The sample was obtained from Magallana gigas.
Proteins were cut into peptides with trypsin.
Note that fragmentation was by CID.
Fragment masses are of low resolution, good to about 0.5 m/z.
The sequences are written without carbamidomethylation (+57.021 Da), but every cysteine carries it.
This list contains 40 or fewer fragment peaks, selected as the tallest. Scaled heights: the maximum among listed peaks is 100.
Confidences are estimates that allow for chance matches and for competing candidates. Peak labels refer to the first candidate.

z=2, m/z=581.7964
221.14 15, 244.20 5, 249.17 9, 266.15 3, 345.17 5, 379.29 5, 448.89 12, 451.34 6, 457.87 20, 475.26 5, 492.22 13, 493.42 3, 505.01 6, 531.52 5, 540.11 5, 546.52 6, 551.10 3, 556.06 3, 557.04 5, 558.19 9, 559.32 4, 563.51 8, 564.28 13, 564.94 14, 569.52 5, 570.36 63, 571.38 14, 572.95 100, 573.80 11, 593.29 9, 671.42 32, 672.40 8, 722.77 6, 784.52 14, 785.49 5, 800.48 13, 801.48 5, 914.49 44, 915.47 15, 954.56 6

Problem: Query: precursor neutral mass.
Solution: Computed: 1161.578 Da. Method: (m/z − 1.00728) × 2.

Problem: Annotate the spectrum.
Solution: y5 at 570.36 | y6 +T at 671.42 | y7 +E at 800.48 | y8 +N at 914.49 | y8²⁺ at 457.87 | y9²⁺ +F at 531.52 | b2 +TF at 249.17 | b4 +NE at 492.22 | b5 +T at 593.29 | y8-H2O²⁺ at 448.89 | b3-H2O at 345.17 | b4-NH3 at 475.26 | a2 at 221.14 | prec-H2O²⁺ at 572.95 | y5 isotope at 571.38 | y6 isotope at 672.40 | y7 isotope at 801.48 | y8 isotope at 915.47

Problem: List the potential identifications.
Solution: TFNETPINAR
Probability correct: 0.99
Close rivals: none found

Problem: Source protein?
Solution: Coatomer subunit gamma (A0A8W8M032), residues 33 to 42 (not unique: other genes encoding it, 1).